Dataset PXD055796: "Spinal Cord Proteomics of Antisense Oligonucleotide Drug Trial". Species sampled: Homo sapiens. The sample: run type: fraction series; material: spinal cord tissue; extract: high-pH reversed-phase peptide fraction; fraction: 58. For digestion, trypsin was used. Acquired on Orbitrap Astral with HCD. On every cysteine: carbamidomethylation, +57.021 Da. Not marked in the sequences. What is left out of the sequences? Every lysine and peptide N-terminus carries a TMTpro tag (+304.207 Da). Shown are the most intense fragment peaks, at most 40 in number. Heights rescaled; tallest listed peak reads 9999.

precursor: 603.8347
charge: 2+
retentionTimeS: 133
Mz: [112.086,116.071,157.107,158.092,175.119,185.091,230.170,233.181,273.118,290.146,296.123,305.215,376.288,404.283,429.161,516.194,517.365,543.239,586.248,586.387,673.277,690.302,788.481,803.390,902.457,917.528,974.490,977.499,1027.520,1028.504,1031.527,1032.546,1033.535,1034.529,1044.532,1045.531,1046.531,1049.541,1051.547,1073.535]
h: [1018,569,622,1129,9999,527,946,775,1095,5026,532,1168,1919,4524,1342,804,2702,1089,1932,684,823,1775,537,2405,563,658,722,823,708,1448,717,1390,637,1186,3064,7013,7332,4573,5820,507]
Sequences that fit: {"VISPSEDR": 0.99}
Modifications: only the fixed ones; Monoisotopic mass: 1205.6577 Da; Backbone bonds with an ion: 5 of 7; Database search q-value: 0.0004; Residues the ladder does not order: S3-S5
Identified fragments: 112.086 -> R-NH3 immonium | 157.107 -> y1-H2O | 158.092 -> y1-NH3 | 175.119 -> y1 | 185.091 -> internal SP | 273.118 -> y2-NH3 | 290.146 -> y2 | 305.215 -> cleaved tag | 376.288 -> a1 | 404.283 -> b1 | 429.161 -> internal PSED | 517.365 -> b2 | 586.248 -> y5-NH3 | 586.387 -> b3-H2O | 673.277 -> y6-NH3 | 690.302 -> y6 | 788.481 -> b5 | 803.390 -> y7 | 917.528 -> b6 | 1032.546 -> b7